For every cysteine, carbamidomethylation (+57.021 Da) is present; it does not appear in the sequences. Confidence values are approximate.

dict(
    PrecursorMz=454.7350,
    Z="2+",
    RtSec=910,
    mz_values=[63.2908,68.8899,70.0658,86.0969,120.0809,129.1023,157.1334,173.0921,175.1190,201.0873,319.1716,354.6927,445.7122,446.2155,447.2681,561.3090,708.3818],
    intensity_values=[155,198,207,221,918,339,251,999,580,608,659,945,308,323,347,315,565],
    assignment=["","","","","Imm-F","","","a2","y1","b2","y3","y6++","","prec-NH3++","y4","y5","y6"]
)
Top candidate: AEFNKSGR
Probability correct: 0.99
Mods: none
Theoretical neutral mass: 907.4512 Da
Intensity explained: 79%
Bond coverage: 5 of 7
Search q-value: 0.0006
Protein match: Elongation factor P (efp, Q9HZZ2)
Organism: Pseudomonas aeruginosa
Measured neutral mass: 907.455 Da
Order not fixed by the main ion series: A1-E2, S6-G7

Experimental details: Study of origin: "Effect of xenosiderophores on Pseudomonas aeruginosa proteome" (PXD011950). Sample: Pseudomonas aeruginosa PAO1. Sample details: strain: PAO1; material: cell lysate; medium: iron-starvation medium. Protein digestion was performed with trypsin. MS used: Q Exactive.